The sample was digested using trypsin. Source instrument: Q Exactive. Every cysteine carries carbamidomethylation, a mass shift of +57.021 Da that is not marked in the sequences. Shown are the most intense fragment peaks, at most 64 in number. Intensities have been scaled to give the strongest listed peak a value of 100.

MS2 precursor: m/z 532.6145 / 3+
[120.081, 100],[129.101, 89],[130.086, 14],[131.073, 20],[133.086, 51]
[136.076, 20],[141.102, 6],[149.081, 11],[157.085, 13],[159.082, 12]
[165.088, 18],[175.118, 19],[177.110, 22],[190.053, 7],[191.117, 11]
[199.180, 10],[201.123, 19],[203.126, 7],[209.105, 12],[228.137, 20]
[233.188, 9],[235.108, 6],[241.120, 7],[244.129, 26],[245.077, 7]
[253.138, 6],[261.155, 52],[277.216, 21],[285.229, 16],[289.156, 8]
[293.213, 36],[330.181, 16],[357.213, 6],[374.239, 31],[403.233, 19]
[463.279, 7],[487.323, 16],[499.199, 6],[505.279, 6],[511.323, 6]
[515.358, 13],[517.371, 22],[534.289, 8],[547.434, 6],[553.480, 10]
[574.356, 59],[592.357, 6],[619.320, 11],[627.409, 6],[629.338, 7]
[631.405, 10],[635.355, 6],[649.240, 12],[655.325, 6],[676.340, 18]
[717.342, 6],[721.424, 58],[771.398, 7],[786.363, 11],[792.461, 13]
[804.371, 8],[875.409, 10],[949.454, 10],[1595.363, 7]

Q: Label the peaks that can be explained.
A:
120.081,F immonium
129.101,y1-H2O
130.086,y1-NH3
244.129,y2-NH3
261.155,y2
357.213,y3-NH3
374.239,y3
487.323,y4
574.356,y5
717.342,b7
721.424,y6
786.363,b8-H2O
792.461,y7
804.371,b8
875.409,b9

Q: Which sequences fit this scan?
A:
1. VKDETGSSAFSLINK (very strong, 99%)

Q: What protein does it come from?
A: Uncharacterized protein (LOC112280399, A0A7I4DE27, Physcomitrium patens), residues 171 to 185.